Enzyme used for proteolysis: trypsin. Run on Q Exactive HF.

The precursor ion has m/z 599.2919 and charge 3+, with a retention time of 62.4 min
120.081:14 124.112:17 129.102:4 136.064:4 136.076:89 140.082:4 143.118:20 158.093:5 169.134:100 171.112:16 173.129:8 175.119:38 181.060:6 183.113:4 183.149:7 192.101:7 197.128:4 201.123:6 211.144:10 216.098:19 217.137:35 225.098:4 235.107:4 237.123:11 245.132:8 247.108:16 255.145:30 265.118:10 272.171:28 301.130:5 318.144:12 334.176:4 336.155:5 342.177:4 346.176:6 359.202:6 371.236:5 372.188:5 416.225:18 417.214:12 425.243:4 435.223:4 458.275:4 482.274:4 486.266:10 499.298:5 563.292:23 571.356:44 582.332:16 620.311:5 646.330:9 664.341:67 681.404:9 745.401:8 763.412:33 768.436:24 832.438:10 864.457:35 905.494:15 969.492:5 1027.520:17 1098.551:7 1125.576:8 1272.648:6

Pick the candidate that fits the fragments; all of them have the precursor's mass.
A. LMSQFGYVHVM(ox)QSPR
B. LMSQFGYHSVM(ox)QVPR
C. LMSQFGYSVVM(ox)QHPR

Answer: B
Compare the matched b and y ions: 5 for A, 9 for B and 4 for C.

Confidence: 0.99
Interpreted peaks: immonium Y at 136.076 | y1+ at 175.119 | a2+ at 217.137 | y2-NH3+ at 255.145 | y2+ at 272.171 | y7-CH4SO+ at 768.436 | y5-CH4SO+ at 582.332 | y8-CH4SO+ at 905.494 | immonium F at 120.081 | y7+ at 832.438 | y5+ at 646.330 | y6-CH4SO+ at 681.404 | y10-CH4SO+ at 1125.576 | b2+ at 245.132 | y6+ at 745.401 | y11-CH4SO+ at 1272.648 | y4+ at 499.298 | y8+ at 969.492 | y1-NH3+ at 158.093 | y3+ at 371.236 | y4-NH3+ at 482.274
Probable second peptide in the scan: VAYTVTFGSPR/2 at m/z 599.32, with b2+ at 171.112 | b3+ at 334.176 | y3+ at 359.202 | y4+ at 416.225 | b4+ at 435.223 | y5+ at 563.292 | y6+ at 664.341 | y7+ at 763.412 | y8+ at 864.457 | y9+ at 1027.520 | y10+ at 1098.551